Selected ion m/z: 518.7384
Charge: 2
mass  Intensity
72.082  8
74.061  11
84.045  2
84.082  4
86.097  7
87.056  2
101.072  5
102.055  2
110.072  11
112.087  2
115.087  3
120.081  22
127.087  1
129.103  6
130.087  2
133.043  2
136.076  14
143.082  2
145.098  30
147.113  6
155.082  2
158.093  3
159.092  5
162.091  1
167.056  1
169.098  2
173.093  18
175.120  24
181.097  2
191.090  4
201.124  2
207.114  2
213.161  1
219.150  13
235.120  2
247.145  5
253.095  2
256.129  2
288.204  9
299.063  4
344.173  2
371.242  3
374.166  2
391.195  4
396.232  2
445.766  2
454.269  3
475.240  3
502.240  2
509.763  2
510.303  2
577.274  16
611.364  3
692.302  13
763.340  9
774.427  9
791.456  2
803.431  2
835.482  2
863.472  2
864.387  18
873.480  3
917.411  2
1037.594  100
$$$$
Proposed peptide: TATADWSER (very strong)
Calculated monoisotopic mass: 1035.4621 Da
Intensity explained: 36%
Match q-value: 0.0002
Source protein: Peptide chain release factor 1 (SRIMR7_36285, A0ABY3ZBE1)
Location: 158-166
Measured neutral mass: 1035.462 Da
Peaks accounted for: a2 (145.098), y1 (175.120), y7 (864.387), b2 (173.093), y4 (577.274), y5 (692.302), a1 (74.061), y6 (763.340), imm. W (159.092), y3 (391.195), y1-NH3 (158.093), imm. E-H2O (84.045), y8-H2O (917.411), b2-H2O (155.082), imm. R-NH3 (112.087), y3-NH3 (374.166), b3-H2O (256.129), imm. E (102.055)

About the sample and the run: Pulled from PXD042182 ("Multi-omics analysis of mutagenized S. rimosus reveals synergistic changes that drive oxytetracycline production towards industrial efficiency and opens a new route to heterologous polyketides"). Sample species: Streptomyces rimosus subsp. rimosus. Sample conditions: material: cells. Peptides were produced with trypsin as the protease. Instrument used: Q Exactive HF. The software merged each recognised isotope cluster into one peak at charge 1.